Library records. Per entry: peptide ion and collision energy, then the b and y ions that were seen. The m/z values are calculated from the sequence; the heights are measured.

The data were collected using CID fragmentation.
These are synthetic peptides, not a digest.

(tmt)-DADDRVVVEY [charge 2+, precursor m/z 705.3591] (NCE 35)
• 311.1237   10 y2
• 345.1971   140 b1
• 401.6983   120 b5^2+
• 410.1922   20 y3
• 416.2343   60 b2
• 451.2325   50 b6^2+
• 500.7667   180 b7^2+
• 509.2606   20 y4
• 531.2612   899 b3
• 533.2642   70 y9^2+
• 550.3009   190 b8^2+
• 608.3290   10 y5
• 614.8222   999 b9^2+
• 646.2881   350 b4
• 764.4301   390 y6
• 802.3893   20 b5
• 879.4570   829 y7
• 901.4577   10 b6
• 994.4840   20 y8
• 1000.5261   40 b7
• 1065.5211   160 y9
• 1099.5945   50 b8
• 1228.6371   20 b9

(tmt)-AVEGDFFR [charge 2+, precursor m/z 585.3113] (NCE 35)
• 175.1190   30 y1
• 301.2073   70 b1
• 322.1874   10 y2
• 400.2757   70 b2
• 469.2558   919 y3
• 529.3184   170 b3
• 641.3042   140 y5
• 701.3668   999 b5
• 770.3468   60 y6
• 848.4351   180 b6
• 869.4152   90 y7
• 995.5035   120 b7

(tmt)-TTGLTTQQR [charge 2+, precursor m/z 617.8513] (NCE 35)
• 175.1190   80 y1
• 303.1775   160 y2
• 317.1694   20 y5^2+
• 331.2179   360 b1
• 373.7114   10 y6^2+
• 402.2221   10 y7^2+
• 431.2361   90 y3
• 432.2656   190 b2
• 452.7460   20 y8^2+
• 489.2870   210 b3
• 532.2838   130 y4
• 602.3711   999 b4
• 633.3315   569 y5
• 703.4188   470 b5
• 746.4155   100 y6
• 803.4370   310 y7
• 804.4664   430 b6
• 904.4847   559 y8
• 932.5250   350 b7
• 1060.5836   490 b8

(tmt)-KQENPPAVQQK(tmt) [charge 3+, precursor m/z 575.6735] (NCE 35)
• 243.6655   20 b2^2+
• 308.1868   60 b3^2+
• 316.7001   30 y3^2+
• 365.2083   40 b4^2+
• 366.2343   30 y4^2+
• 376.2757   200 y1
• 413.7346   120 b5^2+
• 450.2792   10 y6^2+
• 462.2610   20 b6^2+
• 486.3238   60 b2
• 497.7796   230 b7^2+
• 498.8056   999 y7^2+
• 504.3343   110 y2
• 547.3138   450 b8^2+
• 555.8271   140 y8^2+
• 611.3431   200 b9^2+
• 615.3663   60 b3
• 620.3484   40 y9^2+
• 632.3929   220 y3
• 675.3724   160 b10^2+
• 684.3777   10 y10^2+
• 729.4092   430 b4
• 731.4613   70 y4
• 802.4984   20 y5
• 899.5512   80 y6
• 994.5519   20 b7
• 996.6039   40 y7
• 1093.6204   20 b8